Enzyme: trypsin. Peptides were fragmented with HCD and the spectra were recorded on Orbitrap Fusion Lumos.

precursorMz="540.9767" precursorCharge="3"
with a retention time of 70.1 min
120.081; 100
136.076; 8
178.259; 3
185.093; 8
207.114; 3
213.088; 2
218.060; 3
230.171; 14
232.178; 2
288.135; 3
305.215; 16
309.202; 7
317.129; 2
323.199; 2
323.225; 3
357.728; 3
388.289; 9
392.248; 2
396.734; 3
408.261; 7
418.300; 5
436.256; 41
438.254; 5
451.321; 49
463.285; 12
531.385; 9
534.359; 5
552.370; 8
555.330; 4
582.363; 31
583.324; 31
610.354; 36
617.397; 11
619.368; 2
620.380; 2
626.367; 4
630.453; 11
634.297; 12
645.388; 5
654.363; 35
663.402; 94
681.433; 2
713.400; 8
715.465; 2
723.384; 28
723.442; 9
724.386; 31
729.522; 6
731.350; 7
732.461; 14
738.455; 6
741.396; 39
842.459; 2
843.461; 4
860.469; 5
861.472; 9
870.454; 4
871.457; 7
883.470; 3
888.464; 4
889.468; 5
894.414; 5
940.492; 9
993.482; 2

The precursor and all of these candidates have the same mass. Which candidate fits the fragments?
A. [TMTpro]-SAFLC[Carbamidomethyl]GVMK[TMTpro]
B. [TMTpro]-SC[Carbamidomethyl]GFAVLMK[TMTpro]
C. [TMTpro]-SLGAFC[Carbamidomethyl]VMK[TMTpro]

Select A ([TMTpro]-SAFLC[Carbamidomethyl]GVMK[TMTpro]).

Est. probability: 0.99
Ions assigned:
- 120.08: imm. F
- 305.22: whole tag
- 317.13: internal-C[Carbamidomethyl]GV
- 392.25: b_1
- 451.32: y_1
- 463.29: b_2
- 582.36: y_2
- 610.35: b_3
- 681.43: y_3
- 723.44: b_4
- 738.46: y_4
- 883.47: b_5
- 940.49: b_6